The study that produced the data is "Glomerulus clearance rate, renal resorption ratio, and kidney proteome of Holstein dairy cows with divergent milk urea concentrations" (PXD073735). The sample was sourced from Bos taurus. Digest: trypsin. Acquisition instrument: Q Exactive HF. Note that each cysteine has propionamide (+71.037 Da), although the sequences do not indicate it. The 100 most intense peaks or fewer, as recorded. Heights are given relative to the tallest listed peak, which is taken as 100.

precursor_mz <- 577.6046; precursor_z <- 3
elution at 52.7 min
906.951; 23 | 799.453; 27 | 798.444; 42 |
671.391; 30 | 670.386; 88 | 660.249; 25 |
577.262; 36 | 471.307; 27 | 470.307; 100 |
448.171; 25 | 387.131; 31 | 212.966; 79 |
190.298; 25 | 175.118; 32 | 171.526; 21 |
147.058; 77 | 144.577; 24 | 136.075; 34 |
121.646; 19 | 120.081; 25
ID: SWCPDCVQAEPVVR (90%)
PTMs: only the fixed ones | Molecular formula: C74H115N21O23S2 | Calculated monoisotopic mass: 1729.7916 Da | Matched intensity: 48% | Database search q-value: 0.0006 | Measured neutral mass: 1729.792 Da | Order not fixed by the main ion series: S1-V7, A9-E10, P11-V13
Explained peaks:
175.118 y(1)
470.307 y(4)
670.386 y(6)
798.444 y(7)
387.131 internal CPD
471.307 y(4) iso1
671.391 y(6) iso1
799.453 y(7) iso1